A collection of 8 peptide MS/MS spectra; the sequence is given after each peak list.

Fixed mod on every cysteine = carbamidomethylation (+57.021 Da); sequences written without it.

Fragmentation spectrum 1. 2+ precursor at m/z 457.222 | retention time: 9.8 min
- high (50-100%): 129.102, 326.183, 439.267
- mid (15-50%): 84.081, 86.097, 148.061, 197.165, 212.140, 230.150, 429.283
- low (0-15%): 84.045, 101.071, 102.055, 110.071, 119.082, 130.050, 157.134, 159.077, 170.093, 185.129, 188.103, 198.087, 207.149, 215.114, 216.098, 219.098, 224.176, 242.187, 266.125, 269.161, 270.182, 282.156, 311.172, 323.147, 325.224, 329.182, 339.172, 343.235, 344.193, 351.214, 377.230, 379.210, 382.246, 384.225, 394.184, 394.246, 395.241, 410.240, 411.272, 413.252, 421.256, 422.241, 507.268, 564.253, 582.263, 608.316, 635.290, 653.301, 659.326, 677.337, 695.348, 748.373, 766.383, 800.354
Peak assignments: 148.061 y1, 219.098 y2, 800.354 y8, 185.129 b2, 379.210 b4, 507.268 b5, 608.316 b6, 695.348 b7, 766.383 b8, 130.050 y1-H2O, 677.337 b7-H2O, 339.172 b7-H2O++, 748.373 b8-H2O, 157.134 a2, 351.214 a4, 84.045 immonium E-H2O, 86.097 immonium L/I, 101.071 immonium Q, 102.055 immonium E, 110.071 immonium H
Candidate: LAGHQTSAE
Confidence: 90%
Monoisotopic mass: 912.4301 Da | Cleavages seen: 7 of 8 | Protein match: Large ribosomal subunit protein uL4 (RPL4, P36578) | Neutral mass: 912.429 Da

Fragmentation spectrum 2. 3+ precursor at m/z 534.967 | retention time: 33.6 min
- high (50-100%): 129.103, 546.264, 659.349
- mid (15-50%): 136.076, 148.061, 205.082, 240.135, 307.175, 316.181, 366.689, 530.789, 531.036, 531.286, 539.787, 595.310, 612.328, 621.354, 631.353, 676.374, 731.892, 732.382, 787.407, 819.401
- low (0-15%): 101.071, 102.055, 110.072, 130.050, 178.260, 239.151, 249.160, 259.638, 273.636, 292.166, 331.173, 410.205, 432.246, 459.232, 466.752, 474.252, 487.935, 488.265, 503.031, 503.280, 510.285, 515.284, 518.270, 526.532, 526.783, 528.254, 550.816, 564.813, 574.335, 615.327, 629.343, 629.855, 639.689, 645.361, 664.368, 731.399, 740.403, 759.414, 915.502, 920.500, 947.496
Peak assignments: 148.061 y1, 466.752 b8++, 515.284 b9++, 564.813 b10++, 621.354 b11++, 130.050 y1-H2O, 102.055 immonium E, 110.072 immonium H
Candidate: LRVAPEEHPVLLTE
Confidence: 90%
Monoisotopic mass: 1601.8777 Da | Cleavages seen: 5 of 13 | Neutral mass: 1601.879 Da

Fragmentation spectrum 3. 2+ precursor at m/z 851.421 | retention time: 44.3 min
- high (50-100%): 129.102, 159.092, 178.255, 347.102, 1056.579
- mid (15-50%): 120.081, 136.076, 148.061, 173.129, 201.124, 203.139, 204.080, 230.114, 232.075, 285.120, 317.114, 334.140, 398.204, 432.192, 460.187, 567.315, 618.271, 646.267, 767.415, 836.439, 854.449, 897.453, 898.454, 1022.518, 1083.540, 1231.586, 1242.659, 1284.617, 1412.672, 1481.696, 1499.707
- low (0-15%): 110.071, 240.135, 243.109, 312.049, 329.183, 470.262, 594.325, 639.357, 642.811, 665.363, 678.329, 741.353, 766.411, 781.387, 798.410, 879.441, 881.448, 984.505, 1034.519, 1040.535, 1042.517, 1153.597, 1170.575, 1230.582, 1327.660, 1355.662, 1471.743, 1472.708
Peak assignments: 203.139 y2, 1056.579 y11, 1242.659 y12, 232.075 b2, 347.102 b3, 460.187 b4, 646.267 b5, 1083.540 b9, 1170.575 b10, 1284.617 b11, 642.811 b11++, 1355.662 b12, 678.329 b12++, 1412.672 b13, 1499.707 b14, 329.183 y4-H2O, 1481.696 b14-H2O, 741.353 b14-H2O++, 204.080 a2, 432.192 a4, 618.271 a5, 1327.660 a12, 173.129 SI-CO internal, 201.124 SI internal, 243.109 NAG internal, 639.357 PRIASN internal, 159.092 immonium W
Candidate: CADLWPRIASNAGSIA
Confidence: 99%
Monoisotopic mass: 1700.8304 Da | Cleavages seen: 10 of 15 | Protein match: Large ribosomal subunit protein uL14 (RPL23, P62829) | Neutral mass: 1700.827 Da

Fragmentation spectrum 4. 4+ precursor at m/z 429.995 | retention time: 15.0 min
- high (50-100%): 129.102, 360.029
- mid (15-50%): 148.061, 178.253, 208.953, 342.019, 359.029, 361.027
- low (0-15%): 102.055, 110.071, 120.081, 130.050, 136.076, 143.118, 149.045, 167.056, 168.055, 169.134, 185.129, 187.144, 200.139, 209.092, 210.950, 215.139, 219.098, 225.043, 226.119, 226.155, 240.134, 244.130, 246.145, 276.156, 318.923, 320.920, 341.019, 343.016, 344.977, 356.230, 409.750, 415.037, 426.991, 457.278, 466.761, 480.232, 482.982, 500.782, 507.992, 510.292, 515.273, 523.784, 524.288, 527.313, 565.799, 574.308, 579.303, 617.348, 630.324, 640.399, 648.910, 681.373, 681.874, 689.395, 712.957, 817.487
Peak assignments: 148.061 y1, 276.156 y2, 689.395 y6, 817.487 y7, 466.761 y8++, 523.784 y9++, 574.308 y10++, 681.373 y12++, 356.230 b3, 457.278 b4, 130.050 y1-H2O, 515.273 y9-NH3++, 565.799 y10-NH3++, 226.119 b2-NH3, 102.055 immonium E, 524.288 y9++ 13C, 681.874 y12++ 13C
Candidate: NKITITNDKGRLSKE
Confidence: 90%
Monoisotopic mass: 1715.9530 Da | Cleavages seen: 9 of 14 | Neutral mass: 1715.951 Da

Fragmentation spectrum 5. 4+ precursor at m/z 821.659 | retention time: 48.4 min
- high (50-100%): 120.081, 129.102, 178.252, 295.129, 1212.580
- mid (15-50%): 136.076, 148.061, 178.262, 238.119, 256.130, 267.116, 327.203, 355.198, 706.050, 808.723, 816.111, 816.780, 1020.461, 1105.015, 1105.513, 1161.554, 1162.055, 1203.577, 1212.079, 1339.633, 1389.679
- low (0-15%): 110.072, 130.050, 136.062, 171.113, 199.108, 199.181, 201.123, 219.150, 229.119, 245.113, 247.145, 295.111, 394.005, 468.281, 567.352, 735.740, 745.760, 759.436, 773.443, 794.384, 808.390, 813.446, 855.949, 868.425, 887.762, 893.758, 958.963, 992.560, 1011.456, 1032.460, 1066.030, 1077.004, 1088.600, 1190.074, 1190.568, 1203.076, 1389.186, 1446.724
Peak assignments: 148.061 y1, 295.129 y2, 295.111 b2, 1032.460 b9, 1105.015 b20++, 1161.554 b21++, 1212.079 b22++, 808.390 b22+++, 1339.633 b25++, 1389.186 b26++, 130.050 y1-H2O, 1011.456 b18-NH3++, 1203.076 b22-H2O++, 1203.577 b22-NH3++, 267.116 a2, 238.119 PTG-H2O internal, 256.130 PTG internal, 355.198 PTGV internal, 468.281 PTGVL internal, 567.352 PTGVLV internal, 110.072 immonium H, 120.081 immonium F, 136.076 immonium Y, 808.723 b22+++ 13C, 1105.513 b20++ 13C, 1162.055 b21++ 13C, 1212.580 b22++ 13C, 1389.679 b26++ 13C
Candidate: MYGVDMHVVKARDGNDYSLGLTPTGVLVFE
Confidence: 90%
Monoisotopic mass: 3282.6053 Da | Cleavages seen: 9 of 29 | Protein match: Band 4.1-like protein 5 (EPB41L5, Q9HCM4) | Neutral mass: 3282.607 Da

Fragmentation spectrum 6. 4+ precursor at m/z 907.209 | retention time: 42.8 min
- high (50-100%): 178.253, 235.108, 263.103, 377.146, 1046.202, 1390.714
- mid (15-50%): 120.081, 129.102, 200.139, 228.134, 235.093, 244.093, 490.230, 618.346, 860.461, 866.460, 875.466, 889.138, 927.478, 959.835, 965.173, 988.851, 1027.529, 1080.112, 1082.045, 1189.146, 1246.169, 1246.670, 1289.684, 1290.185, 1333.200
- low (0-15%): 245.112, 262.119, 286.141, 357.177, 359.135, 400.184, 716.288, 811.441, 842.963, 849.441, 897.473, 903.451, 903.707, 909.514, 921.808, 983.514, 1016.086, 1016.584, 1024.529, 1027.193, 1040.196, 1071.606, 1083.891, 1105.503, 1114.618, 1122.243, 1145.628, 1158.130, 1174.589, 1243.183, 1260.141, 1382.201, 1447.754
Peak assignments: 235.093 y2, 618.346 y6, 1016.086 y18++, 1080.112 y19++, 1145.628 y20++, 1189.146 y21++, 1246.169 y22++, 1289.684 y23++, 1333.200 y24++, 889.138 y24+++, 1390.714 y25++, 927.478 y25+++, 965.173 y26+++, 988.851 y27+++, 1027.193 y28+++, 1046.202 y29+++, 1083.891 y30+++, 263.103 b2, 377.146 b3, 490.230 b4, 1071.606 y19-NH3++, 1382.201 y25-NH3++, 359.135 b3-H2O, 716.288 b7-NH3, 235.108 a2, 200.139 NL-CO internal, 228.134 NL internal, 244.093 GDA internal, 262.119 FN internal, 286.141 LGD internal, 357.177 LGDA internal, 400.184 NLGD internal, 120.081 immonium F, 1016.584 y18++ 13C, 1027.529 y28+++ 13C, 1246.670 y22++ 13C, 1290.185 y23++ 13C
Candidate: DFNLGDALDSSNSMQTIQKTTTRRIVDGKVVSE
Confidence: 99%
Monoisotopic mass: 3624.8054 Da | Cleavages seen: 16 of 32 | Protein match: Keratin, type I cytoskeletal 18 (KRT18, P05783) | Neutral mass: 3624.807 Da

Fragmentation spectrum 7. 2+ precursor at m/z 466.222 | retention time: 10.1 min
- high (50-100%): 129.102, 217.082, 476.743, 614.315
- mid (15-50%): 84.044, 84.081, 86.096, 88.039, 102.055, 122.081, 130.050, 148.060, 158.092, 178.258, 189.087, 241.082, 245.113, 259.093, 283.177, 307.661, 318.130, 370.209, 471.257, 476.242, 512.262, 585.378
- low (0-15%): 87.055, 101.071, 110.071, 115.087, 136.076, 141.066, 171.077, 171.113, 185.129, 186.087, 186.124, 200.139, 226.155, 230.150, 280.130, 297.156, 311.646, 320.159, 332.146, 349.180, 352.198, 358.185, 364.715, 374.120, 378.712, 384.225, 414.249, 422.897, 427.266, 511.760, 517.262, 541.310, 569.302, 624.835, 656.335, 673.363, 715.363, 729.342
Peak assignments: 148.060 y1, 245.113 y2, 332.146 y3, 517.262 y5, 614.315 y6, 307.661 y6++, 715.363 y7, 358.185 y7++, 217.082 b2, 318.130 b3, 130.050 y1-H2O, 349.180 y7-H2O++, 189.087 a2, 283.177 PGK internal, 370.209 PGKS internal, 384.225 TPGK internal, 84.044 immonium E-H2O, 84.081 immonium K-NH3, 102.055 immonium E
Candidate: SETPGKSPE
Confidence: 99%
Monoisotopic mass: 930.4294 Da | Cleavages seen: 6 of 8 | Protein match: Ribosomal L1 domain-containing protein 1 (RSL1D1, O76021) | Neutral mass: 930.429 Da

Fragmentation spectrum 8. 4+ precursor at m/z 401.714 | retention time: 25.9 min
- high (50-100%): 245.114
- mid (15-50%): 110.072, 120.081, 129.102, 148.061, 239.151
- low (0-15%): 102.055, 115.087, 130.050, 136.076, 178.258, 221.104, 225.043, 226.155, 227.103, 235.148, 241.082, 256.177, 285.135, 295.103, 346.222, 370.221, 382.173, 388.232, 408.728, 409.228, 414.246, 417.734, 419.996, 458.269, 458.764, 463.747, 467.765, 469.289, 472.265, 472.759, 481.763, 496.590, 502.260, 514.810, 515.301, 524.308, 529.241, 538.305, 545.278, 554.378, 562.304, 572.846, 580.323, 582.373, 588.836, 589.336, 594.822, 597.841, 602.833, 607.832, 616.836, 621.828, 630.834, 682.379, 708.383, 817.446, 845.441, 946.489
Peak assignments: 148.061 y1, 245.114 y2, 382.173 y3, 529.241 y4, 463.747 y7++, 545.278 y8++, 502.260 y12+++, 256.177 b2, 414.246 b4, 417.734 b7++, 481.763 b8++, 538.305 b9++, 130.050 y1-H2O, 227.103 y2-H2O, 239.151 b2-NH3, 120.081 b2-NH3++, 408.728 b7-H2O++, 472.759 b8-H2O++, 602.833 b10-H2O++, 285.135 FH internal, 102.055 immonium E, 110.072 immonium H, 136.076 immonium Y, 409.228 b7-H2O++ 13C
Candidate: VRTGTYRQLFHPE
Confidence: 99%
Monoisotopic mass: 1602.8267 Da | Cleavages seen: 11 of 12 | Neutral mass: 1602.827 Da

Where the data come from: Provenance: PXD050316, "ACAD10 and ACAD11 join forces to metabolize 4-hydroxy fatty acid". The sample was sourced from Homo sapiens. HA/SBP-tagged ACAD10 affinity-purified from HepG2 lysate with anti-HA or streptavidin beads; S-Trap digestion with trypsin/LysC; nano-LC reversed-phase C18 gradient; Orbitrap Fusion Lumos DDA with HCD, Orbitrap MS1/MS2; Proteome Discoverer Sequest search. Sample details: material: cell lysate affinity pull-down; extract: anti-HA pull-down. Run on Orbitrap Fusion Lumos, fragmented with HCD.